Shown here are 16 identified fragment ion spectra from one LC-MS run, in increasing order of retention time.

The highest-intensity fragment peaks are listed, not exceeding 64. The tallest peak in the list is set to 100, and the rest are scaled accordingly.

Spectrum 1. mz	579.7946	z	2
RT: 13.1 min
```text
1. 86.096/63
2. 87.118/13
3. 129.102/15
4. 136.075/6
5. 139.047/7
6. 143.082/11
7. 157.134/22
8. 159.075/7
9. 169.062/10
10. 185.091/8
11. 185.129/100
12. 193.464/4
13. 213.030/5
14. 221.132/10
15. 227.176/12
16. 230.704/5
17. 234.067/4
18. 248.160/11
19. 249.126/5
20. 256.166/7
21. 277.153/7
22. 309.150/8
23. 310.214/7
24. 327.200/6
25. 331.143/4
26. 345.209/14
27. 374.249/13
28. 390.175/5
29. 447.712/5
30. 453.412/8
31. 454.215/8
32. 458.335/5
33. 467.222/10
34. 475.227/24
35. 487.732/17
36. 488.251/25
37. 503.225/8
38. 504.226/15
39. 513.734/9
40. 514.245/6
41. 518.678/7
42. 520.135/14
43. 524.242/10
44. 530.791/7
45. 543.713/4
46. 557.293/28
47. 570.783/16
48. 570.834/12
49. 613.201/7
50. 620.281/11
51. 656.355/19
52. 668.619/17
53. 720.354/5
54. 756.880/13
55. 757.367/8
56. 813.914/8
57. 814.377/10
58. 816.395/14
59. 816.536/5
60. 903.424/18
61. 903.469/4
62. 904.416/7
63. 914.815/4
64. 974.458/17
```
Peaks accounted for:
86.096	imm L/I
129.102	y1-H2O
143.082	internal AA
157.134	a2
159.075	internal AS
185.129	b2
248.160	y2
256.166	b3
327.200	y3-H2O
345.209	y3
487.732	y9^2
503.225	b5
514.245	y10-H2O^2
557.293	y5
570.783	p-H2O^2
656.355	y6
814.377	b8
816.395	y7
903.424	y8
974.458	y9
Rank 1: LAASC(+57.02)VPDPTK
Posterior probability: 0.99
Precursor mass error: -0.4 ppm
Source protein: Axonemal dynein light intermediate polypeptide 1 (DNALI1, F7DKP4)
Location: 52-62

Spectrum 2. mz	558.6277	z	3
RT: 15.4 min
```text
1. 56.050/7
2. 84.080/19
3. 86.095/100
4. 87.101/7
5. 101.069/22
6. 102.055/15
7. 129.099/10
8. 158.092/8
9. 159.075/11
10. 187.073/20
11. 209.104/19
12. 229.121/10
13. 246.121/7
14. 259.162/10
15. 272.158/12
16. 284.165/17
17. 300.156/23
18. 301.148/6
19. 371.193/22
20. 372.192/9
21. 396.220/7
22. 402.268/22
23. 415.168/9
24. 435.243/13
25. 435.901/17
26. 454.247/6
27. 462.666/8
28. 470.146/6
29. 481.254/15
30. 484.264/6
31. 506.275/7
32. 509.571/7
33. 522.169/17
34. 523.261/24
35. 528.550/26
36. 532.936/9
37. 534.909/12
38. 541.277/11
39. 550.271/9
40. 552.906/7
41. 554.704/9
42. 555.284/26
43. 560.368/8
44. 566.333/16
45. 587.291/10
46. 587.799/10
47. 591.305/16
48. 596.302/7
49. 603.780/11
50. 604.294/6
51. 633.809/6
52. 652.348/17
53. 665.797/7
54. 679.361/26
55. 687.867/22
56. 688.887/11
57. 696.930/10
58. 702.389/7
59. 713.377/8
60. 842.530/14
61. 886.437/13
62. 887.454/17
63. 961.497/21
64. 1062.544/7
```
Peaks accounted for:
86.095	imm L/I
102.055	imm E
158.092	y1-NH3
159.075	a2
187.073	b2
209.104	internal AH
272.158	a3
300.156	b3
371.193	b4
481.254	y9^2
523.261	y10-NH3^2
587.291	y11-NH3^2
652.348	y12^2
687.867	y13^2
713.377	b7
961.497	y9
1062.544	y10
Rank 1: DALALQTAEVAHAHAR
Posterior probability: 0.90
Precursor mass error: -1.9 ppm
Source protein: Coiled-coil domain containing 105 (CCDC105, A0A3Q2HKU9)
Location: 116-131

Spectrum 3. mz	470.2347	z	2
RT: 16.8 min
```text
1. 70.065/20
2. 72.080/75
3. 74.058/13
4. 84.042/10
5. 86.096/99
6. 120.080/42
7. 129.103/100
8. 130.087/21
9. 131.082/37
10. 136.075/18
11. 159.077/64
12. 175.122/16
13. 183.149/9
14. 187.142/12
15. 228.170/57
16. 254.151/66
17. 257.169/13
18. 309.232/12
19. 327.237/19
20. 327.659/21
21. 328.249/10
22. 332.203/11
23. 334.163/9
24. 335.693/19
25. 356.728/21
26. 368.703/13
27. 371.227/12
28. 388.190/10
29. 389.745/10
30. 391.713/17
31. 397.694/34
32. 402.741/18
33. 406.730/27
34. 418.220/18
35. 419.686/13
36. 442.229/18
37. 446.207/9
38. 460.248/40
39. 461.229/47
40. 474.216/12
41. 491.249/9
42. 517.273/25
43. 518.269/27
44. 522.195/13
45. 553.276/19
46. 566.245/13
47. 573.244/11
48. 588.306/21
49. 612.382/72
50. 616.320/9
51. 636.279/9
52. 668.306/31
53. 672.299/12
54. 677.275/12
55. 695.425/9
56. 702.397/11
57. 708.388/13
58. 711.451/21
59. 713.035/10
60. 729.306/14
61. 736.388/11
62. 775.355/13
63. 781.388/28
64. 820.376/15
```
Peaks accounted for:
72.080	imm V
86.096	imm L/I
120.080	imm F
129.103	y1-H2O
130.087	y1-NH3
131.082	a2
159.077	b2
228.170	y2-H2O
254.151	b3-H2O
461.229	p-H2O^2
553.276	y4
668.306	y5
775.355	b7-H2O
781.388	y6
Rank 1: GTLDC(+57.02)FVK
Posterior probability: 0.90
Precursor mass error: +1.8 ppm
Source protein: ADP/ATP translocase (SLC25A31, F7DPW3)
Location: 267-274

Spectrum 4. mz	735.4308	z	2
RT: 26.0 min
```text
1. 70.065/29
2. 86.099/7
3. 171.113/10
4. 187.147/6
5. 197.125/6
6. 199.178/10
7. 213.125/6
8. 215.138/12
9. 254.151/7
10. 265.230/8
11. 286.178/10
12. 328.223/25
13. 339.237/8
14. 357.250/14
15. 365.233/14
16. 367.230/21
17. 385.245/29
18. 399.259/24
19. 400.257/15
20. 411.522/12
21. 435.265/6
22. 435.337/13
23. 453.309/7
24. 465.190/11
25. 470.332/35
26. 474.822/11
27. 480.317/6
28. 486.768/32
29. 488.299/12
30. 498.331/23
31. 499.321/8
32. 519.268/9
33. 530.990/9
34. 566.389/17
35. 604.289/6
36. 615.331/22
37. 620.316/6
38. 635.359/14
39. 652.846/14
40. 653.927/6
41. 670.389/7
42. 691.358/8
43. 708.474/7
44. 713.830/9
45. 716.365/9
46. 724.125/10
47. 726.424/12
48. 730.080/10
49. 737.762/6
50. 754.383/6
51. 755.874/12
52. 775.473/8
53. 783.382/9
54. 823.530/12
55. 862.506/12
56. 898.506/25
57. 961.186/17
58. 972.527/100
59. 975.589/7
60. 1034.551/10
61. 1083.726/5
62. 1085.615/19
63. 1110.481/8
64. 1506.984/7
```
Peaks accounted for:
70.065	imm P
86.099	imm L/I
171.113	b2
254.151	b3-H2O
286.178	internal ATL
328.223	internal TLL
357.250	a4
367.230	b4-H2O
385.245	b4
399.259	internal ATLL
470.332	a5
480.317	b5-H2O
486.768	y9^2
498.331	b5
519.268	y4
620.316	y5
691.358	y6
708.474	b7
726.424	p-H2O^2
972.527	y9
1085.615	y10
Rank 1: VATLLPLAATC(+57.02)ALR
Posterior probability: 0.99
Precursor mass error: +2.4 ppm
Source protein: Maestro heat like repeat family member 1 (MROH1, A0A9L0QY36)
Location: 1189-1202

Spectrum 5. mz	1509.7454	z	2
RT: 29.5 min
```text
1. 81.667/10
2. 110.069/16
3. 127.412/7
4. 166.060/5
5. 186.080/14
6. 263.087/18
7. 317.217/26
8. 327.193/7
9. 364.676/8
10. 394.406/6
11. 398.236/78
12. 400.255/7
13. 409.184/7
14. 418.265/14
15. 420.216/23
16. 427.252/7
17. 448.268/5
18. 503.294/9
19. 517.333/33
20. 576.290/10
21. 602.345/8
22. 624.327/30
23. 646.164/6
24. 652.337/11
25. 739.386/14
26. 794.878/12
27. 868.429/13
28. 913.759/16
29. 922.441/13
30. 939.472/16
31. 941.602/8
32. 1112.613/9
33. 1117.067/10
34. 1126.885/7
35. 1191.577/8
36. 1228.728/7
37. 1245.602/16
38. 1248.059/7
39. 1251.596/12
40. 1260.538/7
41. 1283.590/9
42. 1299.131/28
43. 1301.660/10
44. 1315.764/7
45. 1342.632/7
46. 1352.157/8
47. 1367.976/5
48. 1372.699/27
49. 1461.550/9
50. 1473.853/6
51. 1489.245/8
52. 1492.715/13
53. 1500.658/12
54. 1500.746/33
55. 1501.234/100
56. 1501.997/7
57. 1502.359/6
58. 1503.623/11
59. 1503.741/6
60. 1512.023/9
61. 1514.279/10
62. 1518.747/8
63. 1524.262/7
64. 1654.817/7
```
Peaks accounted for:
110.069	imm H
317.217	y3
400.255	y4-H2O
409.184	internal HAEA
418.265	y4
517.333	y5
739.386	b7
868.429	b8
922.441	b9-NH3
939.472	b9
1112.613	y10-NH3
1251.596	b22^2
1342.632	b24-H2O^2
1500.746	p-H2O^2
1501.234	p-NH3^2
Rank 1: QFAAIHAEAPEFMEMSVEQEILVTGIK
Posterior probability: 0.90
Precursor mass error: -3.8 ppm

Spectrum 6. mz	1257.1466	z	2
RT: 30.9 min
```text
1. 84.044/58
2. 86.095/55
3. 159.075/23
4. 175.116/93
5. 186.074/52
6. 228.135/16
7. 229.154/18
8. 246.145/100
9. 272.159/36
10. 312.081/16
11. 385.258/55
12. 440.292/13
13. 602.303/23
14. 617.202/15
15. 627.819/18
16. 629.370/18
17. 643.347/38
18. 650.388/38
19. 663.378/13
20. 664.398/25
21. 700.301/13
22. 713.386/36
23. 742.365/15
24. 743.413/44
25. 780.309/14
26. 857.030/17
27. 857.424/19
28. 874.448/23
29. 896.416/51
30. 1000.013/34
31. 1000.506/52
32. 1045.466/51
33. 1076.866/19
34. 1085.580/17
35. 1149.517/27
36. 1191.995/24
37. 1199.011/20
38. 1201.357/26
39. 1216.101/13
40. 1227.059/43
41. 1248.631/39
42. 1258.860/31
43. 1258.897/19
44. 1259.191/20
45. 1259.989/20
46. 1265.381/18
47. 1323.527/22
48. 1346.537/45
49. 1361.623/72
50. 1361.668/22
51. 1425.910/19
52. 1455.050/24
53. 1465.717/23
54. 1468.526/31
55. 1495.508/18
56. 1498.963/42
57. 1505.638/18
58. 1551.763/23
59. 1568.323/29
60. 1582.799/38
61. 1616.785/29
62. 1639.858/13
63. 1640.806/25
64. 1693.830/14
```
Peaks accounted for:
84.044	imm E-H2O
86.095	imm L/I
159.075	b2
175.116	y1
272.159	b3
629.370	b6
663.378	y5
743.413	b7
857.424	b8-NH3
874.448	b8
1085.580	y9
1248.631	p-NH3^2
1582.799	y14
1639.858	y15
Rank 1: TGILMLNMGGPETLGEVHDFLLR
Posterior probability: 0.90
Precursor mass error: -1.3 ppm
Source protein: Ferrochelatase (FECH, A0A3Q2HXM8)
Location: 69-91

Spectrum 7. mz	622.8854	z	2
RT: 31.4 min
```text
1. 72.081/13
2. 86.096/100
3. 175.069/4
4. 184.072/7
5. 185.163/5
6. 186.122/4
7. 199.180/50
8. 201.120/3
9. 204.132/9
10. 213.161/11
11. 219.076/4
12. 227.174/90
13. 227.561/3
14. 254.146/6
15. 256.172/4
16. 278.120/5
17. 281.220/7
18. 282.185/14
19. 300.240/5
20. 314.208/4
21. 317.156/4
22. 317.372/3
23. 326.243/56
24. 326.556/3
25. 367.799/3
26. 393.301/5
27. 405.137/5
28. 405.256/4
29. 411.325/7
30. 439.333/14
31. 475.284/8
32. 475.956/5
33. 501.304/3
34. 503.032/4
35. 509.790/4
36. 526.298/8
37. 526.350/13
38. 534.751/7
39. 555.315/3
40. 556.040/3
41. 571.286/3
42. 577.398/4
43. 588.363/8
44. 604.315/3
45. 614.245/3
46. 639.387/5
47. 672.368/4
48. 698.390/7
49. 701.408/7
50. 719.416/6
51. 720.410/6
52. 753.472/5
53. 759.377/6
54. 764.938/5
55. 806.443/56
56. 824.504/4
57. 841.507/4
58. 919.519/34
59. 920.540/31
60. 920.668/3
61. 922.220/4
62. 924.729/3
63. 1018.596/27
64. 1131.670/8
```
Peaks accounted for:
72.081	imm V
86.096	imm L/I
186.122	y2-H2O
199.180	a2
201.120	internal IS
204.132	y2
227.174	b2
326.243	b3
439.333	b4
475.284	y5
509.790	y10^2
526.350	b5
588.363	y6
639.387	b6-H2O
701.408	y7-H2O
719.416	y7
806.443	y8
841.507	b8
919.519	y9
1018.596	y10
1131.670	y11
Rank 1: LLVISMLASLGK
Posterior probability: 0.99
Precursor mass error: -0.9 ppm
Source protein: Maestro heat like repeat family member 2B (MROH2B, F7AX38)
Location: 509-520

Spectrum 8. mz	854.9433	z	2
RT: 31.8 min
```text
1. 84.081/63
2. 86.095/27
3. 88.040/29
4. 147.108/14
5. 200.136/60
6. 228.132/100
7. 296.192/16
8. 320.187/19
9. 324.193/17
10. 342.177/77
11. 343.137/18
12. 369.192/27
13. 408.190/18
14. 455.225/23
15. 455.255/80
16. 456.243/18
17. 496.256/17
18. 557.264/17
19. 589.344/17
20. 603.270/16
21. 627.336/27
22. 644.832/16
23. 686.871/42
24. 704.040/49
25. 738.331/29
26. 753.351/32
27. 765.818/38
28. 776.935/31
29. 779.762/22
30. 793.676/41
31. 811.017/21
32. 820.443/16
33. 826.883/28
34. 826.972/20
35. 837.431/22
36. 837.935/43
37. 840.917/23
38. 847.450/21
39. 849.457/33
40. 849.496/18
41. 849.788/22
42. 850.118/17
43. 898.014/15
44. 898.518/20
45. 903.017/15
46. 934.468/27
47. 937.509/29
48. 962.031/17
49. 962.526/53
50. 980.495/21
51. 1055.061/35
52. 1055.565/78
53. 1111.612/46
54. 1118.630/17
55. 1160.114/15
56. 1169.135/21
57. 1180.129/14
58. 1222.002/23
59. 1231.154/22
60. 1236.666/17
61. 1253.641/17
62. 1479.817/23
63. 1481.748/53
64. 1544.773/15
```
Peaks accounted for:
84.081	imm K-NH3
86.095	imm L/I
147.108	y1
200.136	a2
228.132	b2
455.225	b5-H2O
589.344	y5
937.509	y8
1236.666	y10
1481.748	y13
1544.773	b14-H2O
Rank 1: LNASSWLNSFLELSK
Posterior probability: 0.90
Precursor mass error: -6.5 ppm
Source protein: Hormone-sensitive lipase (LIPE, A0A5F5PSX1)
Location: 841-855

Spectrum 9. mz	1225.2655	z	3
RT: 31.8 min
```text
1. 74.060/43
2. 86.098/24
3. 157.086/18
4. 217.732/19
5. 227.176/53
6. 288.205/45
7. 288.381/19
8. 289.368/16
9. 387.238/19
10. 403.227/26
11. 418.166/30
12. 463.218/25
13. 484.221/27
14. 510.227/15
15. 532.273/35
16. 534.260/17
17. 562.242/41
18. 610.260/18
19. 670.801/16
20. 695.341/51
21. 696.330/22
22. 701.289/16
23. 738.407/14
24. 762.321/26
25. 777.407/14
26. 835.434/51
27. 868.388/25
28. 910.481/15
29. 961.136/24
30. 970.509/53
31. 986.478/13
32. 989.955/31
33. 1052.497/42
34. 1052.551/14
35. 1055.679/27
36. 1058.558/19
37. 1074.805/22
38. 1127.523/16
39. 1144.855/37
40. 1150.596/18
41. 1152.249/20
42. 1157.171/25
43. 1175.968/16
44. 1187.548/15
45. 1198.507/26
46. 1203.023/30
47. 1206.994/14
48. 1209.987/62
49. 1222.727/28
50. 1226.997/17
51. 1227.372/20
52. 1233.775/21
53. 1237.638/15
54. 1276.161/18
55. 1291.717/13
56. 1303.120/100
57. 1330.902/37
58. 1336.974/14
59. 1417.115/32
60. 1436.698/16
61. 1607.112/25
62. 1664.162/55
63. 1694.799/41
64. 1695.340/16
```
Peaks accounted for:
74.060	imm T
86.098	imm L/I
227.176	b2
288.205	y2
403.227	y3
532.273	y4
562.242	y8^2
695.341	y5
762.321	y12^2
868.388	y14^2
1276.161	b23^2
Rank 1: LLLLNQFHDVVTGSC(+57.02)IQLVAEEAMC(+57.02)HYEDIR
Posterior probability: 0.90
Precursor mass error: +0.2 ppm
Source protein: alpha-mannosidase (MAN2C1, F6YTG8)
Location: 572-602

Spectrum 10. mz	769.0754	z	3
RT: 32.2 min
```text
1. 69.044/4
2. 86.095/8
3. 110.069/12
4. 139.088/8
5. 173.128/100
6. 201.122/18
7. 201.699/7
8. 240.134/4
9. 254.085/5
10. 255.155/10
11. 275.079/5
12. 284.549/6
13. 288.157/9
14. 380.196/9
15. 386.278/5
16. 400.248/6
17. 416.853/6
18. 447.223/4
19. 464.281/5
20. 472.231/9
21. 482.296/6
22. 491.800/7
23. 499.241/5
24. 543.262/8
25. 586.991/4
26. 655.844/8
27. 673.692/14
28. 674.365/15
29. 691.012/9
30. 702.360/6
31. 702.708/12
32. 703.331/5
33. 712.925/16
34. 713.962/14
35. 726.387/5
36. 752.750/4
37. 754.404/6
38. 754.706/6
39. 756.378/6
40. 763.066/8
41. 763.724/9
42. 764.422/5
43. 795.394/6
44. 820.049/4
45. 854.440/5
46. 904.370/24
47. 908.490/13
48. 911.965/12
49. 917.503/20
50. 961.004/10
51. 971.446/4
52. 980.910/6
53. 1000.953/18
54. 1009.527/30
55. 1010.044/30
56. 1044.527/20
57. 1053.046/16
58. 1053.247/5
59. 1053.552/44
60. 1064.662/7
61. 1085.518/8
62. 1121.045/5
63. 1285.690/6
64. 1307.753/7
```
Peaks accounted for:
86.095	imm L/I
110.069	imm H
173.128	a2
201.122	b2
288.157	b3
464.281	y4
702.360	y18^3
763.066	p-H2O^3
795.394	y7
854.440	y14^2
908.490	y8
961.004	y16^2
1009.527	y17^2
1044.527	y18-NH3^2
1053.046	y18^2
Rank 1: SISPVNC(+57.02)LHYLILAEMFGLK
Posterior probability: 0.90
Precursor mass error: +1.4 ppm
Source protein: BTB domain-containing protein (LOC111770646, A0A3Q2ID94)
Location: 127-146

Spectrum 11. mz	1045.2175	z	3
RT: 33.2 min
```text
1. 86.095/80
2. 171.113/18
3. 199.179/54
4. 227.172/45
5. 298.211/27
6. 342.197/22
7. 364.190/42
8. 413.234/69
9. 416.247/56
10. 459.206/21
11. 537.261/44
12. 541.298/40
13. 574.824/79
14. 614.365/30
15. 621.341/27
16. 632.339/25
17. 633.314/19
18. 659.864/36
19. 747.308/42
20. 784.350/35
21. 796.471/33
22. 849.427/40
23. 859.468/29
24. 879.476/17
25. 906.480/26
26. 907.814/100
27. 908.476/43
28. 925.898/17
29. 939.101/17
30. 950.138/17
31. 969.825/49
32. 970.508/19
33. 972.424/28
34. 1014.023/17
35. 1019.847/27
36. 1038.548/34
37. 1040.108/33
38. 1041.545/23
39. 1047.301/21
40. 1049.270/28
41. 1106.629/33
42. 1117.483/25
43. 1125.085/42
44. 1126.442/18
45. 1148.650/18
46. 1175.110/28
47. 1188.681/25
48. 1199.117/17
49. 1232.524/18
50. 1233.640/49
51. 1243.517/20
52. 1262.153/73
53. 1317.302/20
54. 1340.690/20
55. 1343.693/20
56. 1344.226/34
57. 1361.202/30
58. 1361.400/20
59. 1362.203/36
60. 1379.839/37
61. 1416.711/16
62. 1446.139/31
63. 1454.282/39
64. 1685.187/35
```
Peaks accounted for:
86.095	imm L/I
199.179	a2
227.172	b2
298.211	b3
342.197	internal DLL
413.234	b4
459.206	internal ETDL
574.824	y10^2
632.339	y11^2
859.468	y15^2
908.476	y16-NH3^2
969.825	y27^3
1148.650	y10
1233.640	y22^2
1262.153	y23^2
1361.202	y25^2
Rank 1: LLADPTGAFGKETDLLLDDSLVSLFGNRR
Posterior probability: 0.90
Precursor mass error: -4.7 ppm
Source protein: Peroxiredoxin-5 (A0A9L0TGT9)
Location: 179-207

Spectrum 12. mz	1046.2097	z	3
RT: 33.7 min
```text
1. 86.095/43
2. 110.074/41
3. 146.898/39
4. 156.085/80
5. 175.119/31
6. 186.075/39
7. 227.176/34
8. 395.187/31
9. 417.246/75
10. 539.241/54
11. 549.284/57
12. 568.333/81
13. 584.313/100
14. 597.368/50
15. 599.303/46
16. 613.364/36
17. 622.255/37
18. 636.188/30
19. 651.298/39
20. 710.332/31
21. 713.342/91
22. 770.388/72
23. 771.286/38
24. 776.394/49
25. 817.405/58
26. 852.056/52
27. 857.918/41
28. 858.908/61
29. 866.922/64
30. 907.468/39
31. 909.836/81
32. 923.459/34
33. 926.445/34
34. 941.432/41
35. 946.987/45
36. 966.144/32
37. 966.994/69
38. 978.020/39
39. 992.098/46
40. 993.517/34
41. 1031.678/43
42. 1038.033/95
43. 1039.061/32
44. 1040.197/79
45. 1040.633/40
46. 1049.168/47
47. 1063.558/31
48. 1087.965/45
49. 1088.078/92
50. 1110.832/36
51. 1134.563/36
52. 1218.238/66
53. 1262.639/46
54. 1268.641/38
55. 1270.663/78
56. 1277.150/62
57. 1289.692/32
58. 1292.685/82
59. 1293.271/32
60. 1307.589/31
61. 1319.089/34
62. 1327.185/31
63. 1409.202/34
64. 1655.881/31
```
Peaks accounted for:
86.095	imm L/I
110.074	imm H
175.119	y1
227.176	b2
584.313	y4
599.303	b5
713.342	b6
770.388	y5
857.918	b15-H2O^2
866.922	b15^2
907.468	y6
923.459	b16^2
966.994	b17^2
993.517	b18-H2O^2
1038.033	y17^2
1040.197	p-H2O^3
1268.641	b22-NH3^2
1277.150	b22^2
1289.692	b11
Rank 1: LLQDENLHVLNEDQALSALLHWVYFR
Posterior probability: 0.90
Precursor mass error: -2.2 ppm
Source protein: BTB domain-containing protein (LOC100066986, F7A6Z7)
Location: 185-210

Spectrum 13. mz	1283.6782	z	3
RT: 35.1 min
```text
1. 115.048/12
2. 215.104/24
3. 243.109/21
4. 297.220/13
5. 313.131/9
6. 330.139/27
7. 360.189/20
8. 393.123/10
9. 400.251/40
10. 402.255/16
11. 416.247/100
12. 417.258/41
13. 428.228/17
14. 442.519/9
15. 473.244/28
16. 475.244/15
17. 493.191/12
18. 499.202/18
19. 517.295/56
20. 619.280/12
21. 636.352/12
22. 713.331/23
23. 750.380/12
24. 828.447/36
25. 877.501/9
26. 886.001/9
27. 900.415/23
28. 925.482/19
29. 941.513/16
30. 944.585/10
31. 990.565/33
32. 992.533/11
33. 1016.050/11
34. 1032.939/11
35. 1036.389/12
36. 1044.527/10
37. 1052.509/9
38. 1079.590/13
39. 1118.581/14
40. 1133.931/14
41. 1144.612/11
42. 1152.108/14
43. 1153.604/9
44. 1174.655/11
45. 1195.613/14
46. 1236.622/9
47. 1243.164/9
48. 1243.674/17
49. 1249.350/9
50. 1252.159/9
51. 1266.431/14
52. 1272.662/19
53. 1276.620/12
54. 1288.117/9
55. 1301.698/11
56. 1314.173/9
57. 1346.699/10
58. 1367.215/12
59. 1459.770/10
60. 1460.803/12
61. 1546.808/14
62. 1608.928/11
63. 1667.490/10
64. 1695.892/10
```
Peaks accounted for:
243.109	b2
330.139	b3
416.247	y4
517.295	y5
750.380	b8-NH3
990.565	b19^2
1118.581	y10
1152.108	b21^2
1195.613	b22^2
1243.164	b23-H2O^2
1243.674	b23-NH3^2
1252.159	b23^2
1301.698	b24^2
1346.699	y12
1459.770	y13
1546.808	y14
Rank 1: NQSPGGLLQLPHVEALLVLC(+57.02)YSIVENTC(+57.02)IITPTAK
Posterior probability: 0.90
Precursor mass error: -2.3 ppm
Source protein: Acrosin-binding protein (ACRBP, A0A9L0R2I4)
Location: 443-477

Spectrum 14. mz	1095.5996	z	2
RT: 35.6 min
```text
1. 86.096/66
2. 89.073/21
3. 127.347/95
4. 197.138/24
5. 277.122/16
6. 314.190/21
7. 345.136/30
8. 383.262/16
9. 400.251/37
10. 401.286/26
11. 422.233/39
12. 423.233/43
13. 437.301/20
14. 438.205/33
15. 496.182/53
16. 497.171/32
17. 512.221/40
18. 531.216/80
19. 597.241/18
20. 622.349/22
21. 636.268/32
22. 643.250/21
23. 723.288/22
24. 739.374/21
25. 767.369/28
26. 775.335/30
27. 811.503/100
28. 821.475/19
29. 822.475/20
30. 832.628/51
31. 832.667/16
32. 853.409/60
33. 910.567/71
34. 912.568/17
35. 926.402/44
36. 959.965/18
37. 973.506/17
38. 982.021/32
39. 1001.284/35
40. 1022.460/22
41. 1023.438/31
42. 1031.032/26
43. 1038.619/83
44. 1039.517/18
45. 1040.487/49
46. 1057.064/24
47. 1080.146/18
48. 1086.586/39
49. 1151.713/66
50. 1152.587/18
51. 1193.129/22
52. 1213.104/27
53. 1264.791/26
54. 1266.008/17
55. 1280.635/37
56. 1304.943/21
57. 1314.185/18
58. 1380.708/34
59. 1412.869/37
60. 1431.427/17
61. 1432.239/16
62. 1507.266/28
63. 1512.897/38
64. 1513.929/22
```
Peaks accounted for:
86.096	imm L/I
345.136	internal NET
401.286	y3
531.216	b4
811.503	y7
821.475	y14-H2O^2
910.567	y8
926.402	b7
1022.460	b8-NH3
1038.619	y9
1086.586	p-H2O^2
1151.713	y10
1152.587	b9
1264.791	y11
1280.635	b10
1512.897	y13
Rank 1: WNETFTFIIQVPELALIR
Posterior probability: 0.90
Precursor mass error: -1.7 ppm

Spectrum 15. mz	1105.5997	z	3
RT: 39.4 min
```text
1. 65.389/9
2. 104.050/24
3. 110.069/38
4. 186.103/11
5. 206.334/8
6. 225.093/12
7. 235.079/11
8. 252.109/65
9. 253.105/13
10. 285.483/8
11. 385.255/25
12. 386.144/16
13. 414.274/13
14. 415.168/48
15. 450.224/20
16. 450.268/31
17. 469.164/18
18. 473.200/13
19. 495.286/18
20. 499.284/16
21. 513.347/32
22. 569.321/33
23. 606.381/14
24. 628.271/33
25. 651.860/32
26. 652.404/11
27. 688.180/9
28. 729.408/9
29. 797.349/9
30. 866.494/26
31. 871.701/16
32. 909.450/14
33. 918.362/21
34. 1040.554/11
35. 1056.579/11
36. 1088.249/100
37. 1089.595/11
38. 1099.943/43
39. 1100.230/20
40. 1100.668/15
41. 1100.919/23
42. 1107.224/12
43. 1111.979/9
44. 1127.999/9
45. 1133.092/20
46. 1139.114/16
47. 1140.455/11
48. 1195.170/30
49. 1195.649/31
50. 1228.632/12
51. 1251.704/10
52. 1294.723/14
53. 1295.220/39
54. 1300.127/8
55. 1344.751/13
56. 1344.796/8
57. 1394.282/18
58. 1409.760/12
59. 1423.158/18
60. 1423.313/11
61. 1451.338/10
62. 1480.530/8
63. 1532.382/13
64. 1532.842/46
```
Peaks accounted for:
104.050	imm M
110.069	imm H
235.079	b2-NH3
252.109	b2
385.255	y3
415.168	b3
513.347	y4
797.349	b8-NH3
866.494	y7
909.450	b9-H2O
1040.554	b10
1089.595	y18^2
1099.943	p-NH3^3
1133.092	b20^2
1294.723	y22^2
1295.220	y22^2 M+1
1532.382	y27^2
Rank 1: NHYGGVVSLIPIVLDLMKEWIAHSEKLPR
Posterior probability: 0.90
Precursor mass error: -7.1 ppm
Source protein: Sperm acrosome associated 9 (SPACA9, F6V308)
Location: 132-160

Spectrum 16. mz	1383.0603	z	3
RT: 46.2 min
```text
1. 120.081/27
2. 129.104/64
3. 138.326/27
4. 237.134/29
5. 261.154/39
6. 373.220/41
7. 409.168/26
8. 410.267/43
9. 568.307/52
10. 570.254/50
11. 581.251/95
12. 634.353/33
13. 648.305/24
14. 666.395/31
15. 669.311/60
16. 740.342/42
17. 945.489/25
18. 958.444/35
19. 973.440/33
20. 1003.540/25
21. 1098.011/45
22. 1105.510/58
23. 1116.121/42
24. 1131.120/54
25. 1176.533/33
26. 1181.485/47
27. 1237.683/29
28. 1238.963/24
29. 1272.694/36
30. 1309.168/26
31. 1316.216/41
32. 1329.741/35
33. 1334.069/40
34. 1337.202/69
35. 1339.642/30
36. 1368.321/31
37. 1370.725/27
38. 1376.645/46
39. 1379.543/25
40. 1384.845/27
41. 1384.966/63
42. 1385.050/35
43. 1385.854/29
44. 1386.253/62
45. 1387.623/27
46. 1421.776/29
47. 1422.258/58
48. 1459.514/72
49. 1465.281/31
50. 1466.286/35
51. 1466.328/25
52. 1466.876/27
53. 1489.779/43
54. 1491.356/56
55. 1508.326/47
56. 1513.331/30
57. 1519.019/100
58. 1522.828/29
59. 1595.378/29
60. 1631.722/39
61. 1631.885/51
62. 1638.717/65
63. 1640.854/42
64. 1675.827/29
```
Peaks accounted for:
120.081	imm F
129.104	y1-H2O
669.311	y6
740.342	y7
945.489	b17^2
958.444	y9
1105.510	y10
1329.741	b23^2
1376.645	y13
1386.253	b24^2
1421.776	b25^2
1465.281	b26^2
1489.779	y14
1513.331	b27-NH3^2
1595.378	b28^2
1675.827	y15
Rank 1: MSSFQLNLSPLKEPLGFIKVLEWIASIFAFATC(+57.02)GGFK
Posterior probability: 0.90
Precursor mass error: -3.3 ppm

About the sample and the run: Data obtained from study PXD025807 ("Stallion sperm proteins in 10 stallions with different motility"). The sample is from Equus caballus. Conditions of this sample: material: spermatozoa; method: reversed-phase UHPLC, positive ESI, Q-TOF, auto MS/MS, label-free. Protein digestion was performed with trypsin. Frag. method: CID.